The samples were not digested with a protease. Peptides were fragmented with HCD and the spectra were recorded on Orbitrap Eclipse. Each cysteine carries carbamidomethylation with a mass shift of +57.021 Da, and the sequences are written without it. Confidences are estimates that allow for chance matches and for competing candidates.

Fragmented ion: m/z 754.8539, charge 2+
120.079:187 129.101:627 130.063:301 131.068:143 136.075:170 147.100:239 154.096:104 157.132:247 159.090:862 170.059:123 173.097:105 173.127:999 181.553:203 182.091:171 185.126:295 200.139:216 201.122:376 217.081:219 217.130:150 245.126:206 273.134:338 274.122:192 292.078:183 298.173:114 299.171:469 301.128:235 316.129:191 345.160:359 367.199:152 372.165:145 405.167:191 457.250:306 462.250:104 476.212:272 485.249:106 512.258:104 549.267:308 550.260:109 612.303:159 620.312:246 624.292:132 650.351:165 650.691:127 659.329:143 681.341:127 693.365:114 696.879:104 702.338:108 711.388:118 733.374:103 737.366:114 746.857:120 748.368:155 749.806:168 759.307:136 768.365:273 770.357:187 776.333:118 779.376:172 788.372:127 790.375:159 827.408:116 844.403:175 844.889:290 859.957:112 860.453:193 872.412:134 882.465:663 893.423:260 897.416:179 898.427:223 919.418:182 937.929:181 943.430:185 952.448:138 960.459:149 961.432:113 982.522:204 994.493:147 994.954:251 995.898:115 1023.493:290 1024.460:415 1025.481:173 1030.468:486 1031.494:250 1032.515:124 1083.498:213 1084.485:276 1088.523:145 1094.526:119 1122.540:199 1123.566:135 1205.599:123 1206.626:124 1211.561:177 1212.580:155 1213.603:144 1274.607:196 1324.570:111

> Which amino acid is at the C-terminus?
Serine, written S.

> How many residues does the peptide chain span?
The peptide is 12 residues long.

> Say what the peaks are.
y4 (549.267), y5 (620.312), y6 (733.374), y6^2 (367.199), y7 (893.423), y8 (1024.460), y10 (1324.570), b2 (185.126), b3 (299.171), b4 (485.249), b6 (776.333), b8 (960.459), b9 (1088.523), b10 (1274.607), b11^2 (702.338), y2-H2O (217.081), b6-NH3 (759.307), b8-NH3 (943.430), a2 (157.132), internal CLA (345.160), internal ANW (372.165), immonium W (159.090)

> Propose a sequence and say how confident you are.
LANWMCLAKWES
Est. probability: 0.99
Close rivals: none found

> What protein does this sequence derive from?
Lysozyme C (LYZ, P61626), residues 43 to 54.